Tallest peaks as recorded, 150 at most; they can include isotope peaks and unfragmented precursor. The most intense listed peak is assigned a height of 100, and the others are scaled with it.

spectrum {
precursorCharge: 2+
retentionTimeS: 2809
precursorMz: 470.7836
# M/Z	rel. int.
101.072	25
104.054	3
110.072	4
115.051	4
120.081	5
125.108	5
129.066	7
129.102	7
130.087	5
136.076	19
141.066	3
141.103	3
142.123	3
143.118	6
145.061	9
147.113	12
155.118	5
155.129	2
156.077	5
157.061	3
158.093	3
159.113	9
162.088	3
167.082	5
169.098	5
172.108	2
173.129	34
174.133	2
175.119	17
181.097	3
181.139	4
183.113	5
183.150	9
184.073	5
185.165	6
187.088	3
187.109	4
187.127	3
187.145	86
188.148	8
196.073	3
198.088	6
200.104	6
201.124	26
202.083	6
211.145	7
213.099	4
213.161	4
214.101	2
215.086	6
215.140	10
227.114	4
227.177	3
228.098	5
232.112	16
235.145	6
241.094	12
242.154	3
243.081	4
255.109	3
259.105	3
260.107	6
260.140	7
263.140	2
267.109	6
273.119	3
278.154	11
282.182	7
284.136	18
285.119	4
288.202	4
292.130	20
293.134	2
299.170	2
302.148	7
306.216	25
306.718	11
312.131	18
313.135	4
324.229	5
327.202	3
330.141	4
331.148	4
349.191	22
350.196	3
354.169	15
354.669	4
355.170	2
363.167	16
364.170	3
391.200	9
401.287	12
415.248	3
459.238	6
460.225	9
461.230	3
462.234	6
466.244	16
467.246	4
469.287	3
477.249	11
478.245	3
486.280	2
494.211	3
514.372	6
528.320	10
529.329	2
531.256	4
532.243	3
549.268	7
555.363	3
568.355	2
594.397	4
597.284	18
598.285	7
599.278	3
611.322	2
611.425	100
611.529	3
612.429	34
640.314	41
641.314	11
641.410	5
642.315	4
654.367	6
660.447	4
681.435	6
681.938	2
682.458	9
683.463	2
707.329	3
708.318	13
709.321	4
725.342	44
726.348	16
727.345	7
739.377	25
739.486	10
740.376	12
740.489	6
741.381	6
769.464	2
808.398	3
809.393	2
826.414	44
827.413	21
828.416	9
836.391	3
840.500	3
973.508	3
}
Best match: GGSGAPILLR, almost certain
Mods: none | Chemical formula: C41H73N13O12 | Theoretical neutral mass: 939.5502 Da | Mass error: +2.6 ppm | Protein: Persulfide dioxygenase ETHE1, mitochondrial (ETHE1, O95571) | Residues: 17-26 | Precursor neutral mass: 939.553 Da | Order not fixed by the main ion series: none
Annotation: 115.051: b2 | 158.093: y1-NH3 | 175.119: y1 | 184.073: b3-H2O | 202.083: b3 | 241.094: b4-H2O | 259.105: b4 | 273.119: int GSGA | 282.182: int API | 288.202: y2 | 302.148: a5 | 306.216: y5++ | 306.718: y5++ isotope | 312.131: b5-H2O | 313.135: b5-H2O isotope | 324.229: int PIL | 330.141: b5 | 401.287: y3 | 514.372: y4 | 594.397: y5-NH3 | 611.425: y5 | 612.429: y5 isotope | 682.458: y6 | 683.463: y6 isotope | 739.486: y7 | 740.489: y7 isotope
Likely co-fragmented peptide: LSVYQAMK, charge 2, m/z 470.25; its peaks: 147.113: y1 | 201.124: b2 | 278.154: y2 | 349.191: y3 | 477.249: y4 | 640.314: y5 | 739.377: y6 | 826.414: y7

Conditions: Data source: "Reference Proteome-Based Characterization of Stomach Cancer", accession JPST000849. The sample derives from Homo sapiens. The sample: strain: MKN-74; material: cells; health: stomach cancer; fraction: fraction 7. Enzymatic digestion was performed using trypsin. These are HCD spectra acquired on Q Exactive.